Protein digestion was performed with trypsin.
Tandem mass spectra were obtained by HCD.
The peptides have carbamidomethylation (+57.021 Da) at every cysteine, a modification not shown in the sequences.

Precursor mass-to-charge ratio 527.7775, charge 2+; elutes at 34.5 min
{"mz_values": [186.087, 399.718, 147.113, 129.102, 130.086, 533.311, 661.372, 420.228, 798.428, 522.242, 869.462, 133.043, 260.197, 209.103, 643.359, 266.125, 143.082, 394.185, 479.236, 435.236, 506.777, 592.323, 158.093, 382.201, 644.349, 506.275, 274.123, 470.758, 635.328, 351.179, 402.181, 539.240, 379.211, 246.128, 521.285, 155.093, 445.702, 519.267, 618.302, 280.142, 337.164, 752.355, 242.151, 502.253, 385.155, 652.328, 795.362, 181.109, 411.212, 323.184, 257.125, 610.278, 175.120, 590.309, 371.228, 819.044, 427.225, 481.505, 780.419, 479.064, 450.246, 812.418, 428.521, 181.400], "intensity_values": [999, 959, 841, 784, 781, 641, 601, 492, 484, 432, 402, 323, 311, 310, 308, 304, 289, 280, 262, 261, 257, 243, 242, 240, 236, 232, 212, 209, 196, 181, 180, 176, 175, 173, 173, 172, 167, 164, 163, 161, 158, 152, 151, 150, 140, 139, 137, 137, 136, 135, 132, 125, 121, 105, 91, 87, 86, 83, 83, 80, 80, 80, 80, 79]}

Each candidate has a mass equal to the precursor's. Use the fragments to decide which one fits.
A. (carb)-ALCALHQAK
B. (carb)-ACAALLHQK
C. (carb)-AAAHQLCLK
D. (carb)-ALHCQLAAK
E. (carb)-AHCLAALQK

C, (carb)-AAAHQLCLK.

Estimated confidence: 99%
Assigned peaks: y1-18 = 129.102 | y1-17 = 130.086 | C(cam) immonium = 133.043 | int AA = 143.082 | y1 = 147.113 | a2 = 158.093 | int AH-28 = 181.109 | b2 = 186.087 | int AH = 209.103 | int QL = 242.151 | int LC-28 = 246.128 | b3 = 257.125 | y2 = 260.197 | int HQ = 266.125 | int LC = 274.123 | int AAH = 280.142 | int AHQ = 337.164 | int HQL = 379.211 | b4 = 394.185 | y6^2 = 399.718 | int QLC = 402.181 | y3 = 420.228 | y7^2 = 435.236 | int AHQL = 450.246 | y8^2 = 470.758 | precursor-17^2 = 519.267 | b5 = 522.242 | y4 = 533.311 | int HQLC = 539.240 | b6-17 = 618.302 | b6 = 635.328 | y5-17 = 644.349 | y5 = 661.372 | b7 = 795.362 | y6 = 798.428 | y7 = 869.462